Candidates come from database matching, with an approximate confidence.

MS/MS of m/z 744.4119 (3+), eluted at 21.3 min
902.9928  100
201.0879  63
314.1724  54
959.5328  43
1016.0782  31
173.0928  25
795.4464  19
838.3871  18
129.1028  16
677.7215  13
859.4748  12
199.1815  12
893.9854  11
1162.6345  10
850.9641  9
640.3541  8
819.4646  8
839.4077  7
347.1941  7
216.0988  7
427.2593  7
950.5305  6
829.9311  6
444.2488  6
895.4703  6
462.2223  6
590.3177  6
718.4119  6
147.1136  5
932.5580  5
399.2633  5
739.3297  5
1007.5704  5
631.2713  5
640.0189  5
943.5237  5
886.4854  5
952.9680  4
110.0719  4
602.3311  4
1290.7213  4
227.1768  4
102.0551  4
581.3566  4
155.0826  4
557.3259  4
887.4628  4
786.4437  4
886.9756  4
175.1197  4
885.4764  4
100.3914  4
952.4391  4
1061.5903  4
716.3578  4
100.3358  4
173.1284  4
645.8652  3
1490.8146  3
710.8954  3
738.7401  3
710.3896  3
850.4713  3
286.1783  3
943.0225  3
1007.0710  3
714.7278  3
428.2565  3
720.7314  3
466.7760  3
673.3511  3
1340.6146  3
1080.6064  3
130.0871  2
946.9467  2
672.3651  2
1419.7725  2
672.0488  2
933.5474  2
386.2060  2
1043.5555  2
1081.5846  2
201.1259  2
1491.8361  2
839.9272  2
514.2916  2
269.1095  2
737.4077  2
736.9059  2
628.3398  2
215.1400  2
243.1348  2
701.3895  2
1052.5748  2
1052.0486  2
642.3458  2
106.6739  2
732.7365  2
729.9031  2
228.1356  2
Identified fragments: 102.0551 [E immonium], 129.1028 [y1-H2O], 130.0871 [y1-NH3], 147.1136 [y1], 173.0928 [a2], 173.1284 [IS-CO internal], 199.1815 [LI-CO internal], 201.0879 [b2], 201.1259 [IS internal], 215.1400 [LT internal], 216.0988 [SQ internal], 227.1768 [LI internal], 228.1356 [QV internal], 243.1348 [EL internal], 286.1783 [a3], 314.1724 [b3], 347.1941 [y3], 386.2060 [SQVA internal], 399.2633 [a4], 427.2593 [b4], 462.2223 [y4], 466.7760 [y8++], 514.2916 [b5], 590.3177 [y5], 642.3458 [b6], 645.8652 [y11++], 677.7215 [y18+++], 701.3895 [y6-NH3], 710.3896 [y12++], 710.8954 [y12++ M+1], 718.4119 [y6], 720.7314 [y19+++], 736.9059 [y13-H2O++], 737.4077 [y13-H2O++ M+1], 738.7401 [precursor-NH3+++], 786.4437 [y14-H2O++], 795.4464 [y14++], 819.4646 [y7], 850.4713 [y15-H2O++], 850.9641 [y15-NH3++], 859.4748 [y15++], 893.9854 [y16-H2O++], 902.9928 [y16++], 943.0225 [b17++], 943.5237 [b17++ M+1], 950.5305 [y17-H2O++], 959.5328 [y17++], 1007.0710 [y18-H2O++], 1007.5704 [y18-NH3++], 1016.0782 [y18++], 1052.5748 [b10-NH3], 1061.5903 [y9], 1080.6064 [y19++], 1162.6345 [y10], 1290.7213 [y11], 1419.7725 [y12], 1490.8146 [y13]
ID: AELISQVAEKTELTKKDAEK (firm)
Modifications: none
Matched intensity: 77%
Bonds covered: 18 of 19
Source protein: DNA-binding protein HU-beta (SAMN02745219_01013, A0A1M6DV52)

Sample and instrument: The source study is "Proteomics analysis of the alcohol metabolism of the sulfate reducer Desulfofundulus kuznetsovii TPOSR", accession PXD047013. Species: Desulfofundulus sp. TPOSR. Recorded for this sample: strain: TPOSR (DSM 110707); genome: GCF_011393055.1; material: cells; treatment: lactate (20 mM) as electron donor; time: mid-exponential phase. Proteins were proteolysed with trypsin. The fragmentation method was HCD, and the measurements were made on Orbitrap Exploris 480.